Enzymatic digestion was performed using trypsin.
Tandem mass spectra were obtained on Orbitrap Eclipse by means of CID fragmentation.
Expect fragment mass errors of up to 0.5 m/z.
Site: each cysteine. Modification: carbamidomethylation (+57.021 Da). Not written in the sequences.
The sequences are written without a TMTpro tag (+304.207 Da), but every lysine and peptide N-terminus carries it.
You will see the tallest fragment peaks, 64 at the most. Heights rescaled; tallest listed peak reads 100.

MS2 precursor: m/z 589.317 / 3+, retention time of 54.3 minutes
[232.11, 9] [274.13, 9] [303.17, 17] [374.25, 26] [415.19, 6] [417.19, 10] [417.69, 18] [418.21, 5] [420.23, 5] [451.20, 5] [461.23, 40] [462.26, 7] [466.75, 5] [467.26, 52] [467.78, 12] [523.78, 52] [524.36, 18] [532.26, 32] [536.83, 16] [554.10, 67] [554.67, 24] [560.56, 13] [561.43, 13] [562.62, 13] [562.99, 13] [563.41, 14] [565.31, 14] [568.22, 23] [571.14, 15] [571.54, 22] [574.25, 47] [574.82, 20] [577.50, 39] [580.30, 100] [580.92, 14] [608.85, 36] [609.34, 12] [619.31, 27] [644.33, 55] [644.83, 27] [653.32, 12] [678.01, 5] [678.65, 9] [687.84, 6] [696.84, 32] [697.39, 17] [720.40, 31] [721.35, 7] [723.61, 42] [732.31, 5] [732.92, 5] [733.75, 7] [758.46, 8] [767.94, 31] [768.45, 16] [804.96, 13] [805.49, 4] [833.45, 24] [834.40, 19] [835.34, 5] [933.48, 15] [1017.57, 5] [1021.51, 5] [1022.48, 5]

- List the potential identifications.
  {"QSGADAVITSASAAGR": "secure, 99%"}

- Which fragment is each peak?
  [(232.11, "y2"), (303.17, "y3"), (374.25, "y4"), (417.19, "y9^2+"), (461.23, "y5"), (462.26, "y5 13C"), (467.26, "y10^2+"), (523.78, "b8^2+"), (532.26, "y6"), (565.31, "b9-18^2+"), (574.25, "b9^2+"), (608.85, "b10-18^2+"), (619.31, "y7"), (644.33, "b11-18^2+"), (653.32, "b11^2+"), (687.84, "b12-18^2+"), (696.84, "b12^2+"), (720.40, "y8"), (721.35, "y8 13C"), (723.61, "b13-18^2+"), (732.31, "b13^2+"), (767.94, "b14^2+"), (833.45, "y9"), (933.48, "b7")]